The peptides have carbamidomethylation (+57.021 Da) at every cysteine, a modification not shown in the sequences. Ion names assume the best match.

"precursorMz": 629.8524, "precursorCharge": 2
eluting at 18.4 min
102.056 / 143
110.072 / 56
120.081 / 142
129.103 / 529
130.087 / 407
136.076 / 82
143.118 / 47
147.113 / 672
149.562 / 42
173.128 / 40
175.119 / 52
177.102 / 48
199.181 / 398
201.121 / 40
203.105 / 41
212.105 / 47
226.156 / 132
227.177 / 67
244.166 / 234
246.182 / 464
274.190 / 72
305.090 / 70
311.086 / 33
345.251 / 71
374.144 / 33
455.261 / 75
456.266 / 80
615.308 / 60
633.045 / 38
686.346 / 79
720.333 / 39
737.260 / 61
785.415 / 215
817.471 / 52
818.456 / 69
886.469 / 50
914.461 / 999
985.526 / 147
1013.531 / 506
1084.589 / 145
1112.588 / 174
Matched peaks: 914.461 [b8]; 147.113 [y1]; 129.103 [y1-H2O]; 1013.531 [b9]; 246.182 [y2]; 130.087 [y1-NH3]; 785.415 [b7]; 1112.588 [b10]; 985.526 [a9]; 102.056 [imm. E]; 686.346 [b6]; 345.251 [y3]; 615.308 [b5]; 886.469 [a8]; 201.121 [b2]; 173.128 [a2]
Proposed peptide: LSREEAVEVVK
ID confidence: 0.99
Formula: C54H95N15O19 | Monoisotopic mass: 1257.6929 Da | Precursor mass error: -2.1 ppm | Matched intensity: 68% | From protein: Proteasome subunit beta (SMACR_00313, A0A8S9A878) | Species: Sordaria macrospora

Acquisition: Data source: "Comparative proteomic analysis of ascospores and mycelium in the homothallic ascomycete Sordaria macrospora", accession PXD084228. Sample organism: Sordaria macrospora. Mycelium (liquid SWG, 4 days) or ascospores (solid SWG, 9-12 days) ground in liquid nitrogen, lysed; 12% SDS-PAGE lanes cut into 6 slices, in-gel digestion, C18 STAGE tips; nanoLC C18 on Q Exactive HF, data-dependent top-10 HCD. The sample: genotype: wild type; medium: SWG medium. The peptides result from digestion with trypsin. Instrument: Q Exactive HF; fragmentation: HCD.